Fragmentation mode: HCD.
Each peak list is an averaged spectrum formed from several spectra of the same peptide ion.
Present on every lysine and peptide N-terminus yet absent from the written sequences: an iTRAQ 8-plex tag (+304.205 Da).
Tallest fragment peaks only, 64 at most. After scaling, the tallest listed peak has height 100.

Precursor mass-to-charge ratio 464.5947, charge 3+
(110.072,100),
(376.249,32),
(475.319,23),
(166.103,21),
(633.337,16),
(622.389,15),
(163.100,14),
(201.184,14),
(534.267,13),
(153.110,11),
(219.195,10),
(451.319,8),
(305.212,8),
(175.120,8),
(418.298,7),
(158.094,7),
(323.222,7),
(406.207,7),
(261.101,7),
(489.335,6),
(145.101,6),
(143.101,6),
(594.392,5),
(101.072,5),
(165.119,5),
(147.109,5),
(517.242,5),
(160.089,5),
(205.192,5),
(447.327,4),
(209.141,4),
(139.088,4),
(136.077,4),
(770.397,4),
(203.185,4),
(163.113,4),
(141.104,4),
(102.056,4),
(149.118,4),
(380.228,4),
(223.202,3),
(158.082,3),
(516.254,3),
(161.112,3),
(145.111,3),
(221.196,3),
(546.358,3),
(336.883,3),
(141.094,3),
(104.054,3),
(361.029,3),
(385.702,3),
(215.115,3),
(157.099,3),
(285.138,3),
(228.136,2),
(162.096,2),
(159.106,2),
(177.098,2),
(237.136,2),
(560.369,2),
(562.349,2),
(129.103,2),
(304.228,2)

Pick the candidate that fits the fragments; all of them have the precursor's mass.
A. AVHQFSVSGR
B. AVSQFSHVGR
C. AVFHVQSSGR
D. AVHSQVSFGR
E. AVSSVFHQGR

(C)
Number of matched b and y ions: 4 for A, 5 for B, 11 for C, 3 for D and 4 for E.

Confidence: 99%
Annotation: 101.072 imm Q | 110.072 imm H | 158.094 y_1-NH3 | 160.089 y_3^2 | 175.120 y_1 | 209.141 internal-HV-CO | 215.115 y_2-NH3 | 228.136 internal-VQ | 237.136 internal-HV | 285.138 internal-FH | 305.212 whole tag | 376.249 b_1 | 380.228 b_4^2 | 385.702 y_7^2 | 406.207 y_4 | 447.327 a_2 | 475.319 b_2 | 516.254 y_5-H2O | 517.242 y_5-NH3 | 534.267 y_5 | 594.392 a_3 | 622.389 b_3 | 633.337 y_6 | 770.397 y_7